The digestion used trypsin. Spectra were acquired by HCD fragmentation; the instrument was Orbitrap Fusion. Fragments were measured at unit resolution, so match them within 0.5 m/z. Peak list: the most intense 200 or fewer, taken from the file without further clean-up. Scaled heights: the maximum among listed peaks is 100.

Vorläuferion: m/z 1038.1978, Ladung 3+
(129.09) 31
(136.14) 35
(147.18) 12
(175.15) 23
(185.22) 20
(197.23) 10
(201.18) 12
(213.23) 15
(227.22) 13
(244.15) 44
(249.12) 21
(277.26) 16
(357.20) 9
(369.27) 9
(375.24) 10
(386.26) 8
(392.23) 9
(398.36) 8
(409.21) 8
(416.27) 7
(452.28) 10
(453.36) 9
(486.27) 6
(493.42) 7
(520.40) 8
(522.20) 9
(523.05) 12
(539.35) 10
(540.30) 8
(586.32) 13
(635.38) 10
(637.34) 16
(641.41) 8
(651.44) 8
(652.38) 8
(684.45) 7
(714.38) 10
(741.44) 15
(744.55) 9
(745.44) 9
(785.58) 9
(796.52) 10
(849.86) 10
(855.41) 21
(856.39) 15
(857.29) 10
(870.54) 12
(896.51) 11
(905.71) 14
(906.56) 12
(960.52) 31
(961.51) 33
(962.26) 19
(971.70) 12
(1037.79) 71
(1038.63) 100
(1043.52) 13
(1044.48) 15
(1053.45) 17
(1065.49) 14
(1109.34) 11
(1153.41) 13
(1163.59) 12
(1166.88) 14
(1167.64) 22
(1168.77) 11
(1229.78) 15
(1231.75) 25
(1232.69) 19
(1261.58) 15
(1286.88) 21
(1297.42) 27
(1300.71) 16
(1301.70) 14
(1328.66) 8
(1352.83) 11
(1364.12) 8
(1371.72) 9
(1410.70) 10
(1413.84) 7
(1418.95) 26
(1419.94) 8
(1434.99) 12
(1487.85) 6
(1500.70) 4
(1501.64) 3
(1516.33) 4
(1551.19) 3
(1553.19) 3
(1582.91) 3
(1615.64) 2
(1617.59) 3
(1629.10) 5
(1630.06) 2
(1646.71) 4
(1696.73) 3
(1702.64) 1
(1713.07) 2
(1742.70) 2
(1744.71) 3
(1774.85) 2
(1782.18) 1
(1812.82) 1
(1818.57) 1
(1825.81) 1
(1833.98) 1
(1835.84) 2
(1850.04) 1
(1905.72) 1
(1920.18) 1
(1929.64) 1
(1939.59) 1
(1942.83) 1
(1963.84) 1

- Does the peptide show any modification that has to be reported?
  No.

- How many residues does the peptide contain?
  Its length is 25 residues.

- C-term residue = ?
  Arginine, i.e. R.

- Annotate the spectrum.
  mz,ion
136.14,imm(Y)
175.15,y1
249.12,a2
277.26,b2
386.26,y3-NH3
392.23,b3
520.40,b4
522.20,y4-H2O
586.32,b9²⁺
637.34,y5
651.44,b5
849.86,y14²⁺
960.52,y8
971.70,y16²⁺
1053.45,y17²⁺
1153.41,b9-H2O
1166.88,y19²⁺
1229.78,b20-H2O²⁺
1231.75,y20²⁺
1286.88,b21²⁺
1297.42,y21²⁺
1300.71,y11
1301.70,y11 13C
1413.84,y12
1418.95,y23²⁺
1551.19,y13
1812.82,b14

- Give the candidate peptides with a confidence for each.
  1) YLDQMEDLYEDFHIVKLPLLPHEVR, 99%

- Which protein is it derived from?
  ATPase GET3 (GET3, O43681), residues 302 to 326.

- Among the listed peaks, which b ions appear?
  b2, b3, b4, b5, b9, b14 and b21.